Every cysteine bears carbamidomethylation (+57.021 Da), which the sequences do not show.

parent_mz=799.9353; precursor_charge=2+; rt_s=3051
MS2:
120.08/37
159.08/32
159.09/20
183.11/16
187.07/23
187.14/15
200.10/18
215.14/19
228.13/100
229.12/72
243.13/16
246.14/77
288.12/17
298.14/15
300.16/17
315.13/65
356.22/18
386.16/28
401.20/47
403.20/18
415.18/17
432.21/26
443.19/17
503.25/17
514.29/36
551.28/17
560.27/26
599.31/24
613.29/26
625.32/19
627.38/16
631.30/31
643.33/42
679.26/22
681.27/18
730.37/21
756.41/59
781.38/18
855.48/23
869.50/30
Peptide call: ITGEILEIVAGAN(+0.98)AQV
Certainty: 95%
Modifications: deamidation on N13
Calculated monoisotopic mass: 1597.8563 Da
Precursor mass error: -0.2 ppm
Intensity explained: 69%
Neutral mass: 1597.856 Da
Stretches of unproven order: I1-T2, G3-E4, N13-A14, Q15-V16
Labelled peaks: 246.14 [y2]; 432.21 [y4]; 503.25 [y5]; 560.27 [y6]; 631.30 [y7]; 730.37 [y8]; 215.14 [b2]; 401.20 [b4]; 627.38 [b6]; 756.41 [b7]; 869.50 [b8]; 228.13 [y2-18]; 229.12 [y2-17]; 300.16 [y3-17]; 415.18 [y4-17]; 187.14 [a2]; 159.08 [internal-TG]; 187.07 [internal-GE]; 200.10 [internal-AQ]; 243.13 [internal-EI]; 288.12 [internal-TGE]; 315.13 [internal-N(+0.98)AQ]; 356.22 [internal-EIL]; 386.16 [internal-AN(+0.98)AQ]

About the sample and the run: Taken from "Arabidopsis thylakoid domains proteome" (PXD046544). Derived from Arabidopsis thaliana. Sample conditions: strain: Col-0; genotype: wild type; material: thylakoid stroma lamellae fraction. Peptides were generated by digestion with trypsin. The instrument was Q Exactive, and the fragmentation method was HCD.